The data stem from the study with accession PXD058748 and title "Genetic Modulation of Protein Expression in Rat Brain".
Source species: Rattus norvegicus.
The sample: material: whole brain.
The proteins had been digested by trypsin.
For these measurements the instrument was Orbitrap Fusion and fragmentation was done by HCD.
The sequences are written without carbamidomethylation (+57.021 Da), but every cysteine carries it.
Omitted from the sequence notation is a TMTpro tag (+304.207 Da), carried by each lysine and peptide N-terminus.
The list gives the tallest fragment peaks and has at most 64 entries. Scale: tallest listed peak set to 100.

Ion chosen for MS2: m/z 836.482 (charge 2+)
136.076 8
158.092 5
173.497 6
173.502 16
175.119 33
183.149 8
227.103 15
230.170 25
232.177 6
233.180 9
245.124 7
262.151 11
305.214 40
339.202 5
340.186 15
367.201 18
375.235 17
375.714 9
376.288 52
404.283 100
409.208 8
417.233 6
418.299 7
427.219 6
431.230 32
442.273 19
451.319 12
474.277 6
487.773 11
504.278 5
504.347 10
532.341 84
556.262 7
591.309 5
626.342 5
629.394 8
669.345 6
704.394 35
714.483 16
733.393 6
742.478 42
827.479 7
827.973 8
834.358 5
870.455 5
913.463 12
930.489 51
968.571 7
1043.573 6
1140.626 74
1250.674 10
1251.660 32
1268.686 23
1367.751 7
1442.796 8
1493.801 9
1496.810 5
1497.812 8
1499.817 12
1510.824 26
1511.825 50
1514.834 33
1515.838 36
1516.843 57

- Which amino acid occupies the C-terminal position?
  The residue is arginine (R).

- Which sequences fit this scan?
  VQPIPELSELSR
Posterior probability: 99%

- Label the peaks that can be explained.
  y1-NH3 158.092
y1 175.119
int. PE 227.103
y2-NH3 245.124
y2 262.151
intact tag 305.214
int. QPI 339.202
int. IPE 340.186
y3 375.235
a1 376.288
b1 404.283
int. PELS 427.219
y4 504.278
a2 504.347
b2 532.341
int. PELSE 556.262
y5 591.309
b3 629.394
int. PELSEL 669.345
y6 704.394
a4 714.483
b4 742.478
p-H2O++ 827.479
p-NH3++ 827.973
y8-NH3 913.463
y8 930.489
b6 968.571
y9 1043.573
y10 1140.626
y11-H2O 1250.674
y11-NH3 1251.660
y11 1268.686

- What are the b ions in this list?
  b1, b2, b3, b4 and b6.

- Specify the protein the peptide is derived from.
  Unconventional myosin-XVIIIa (Myo18a, D3ZFD0), residues 307 to 318.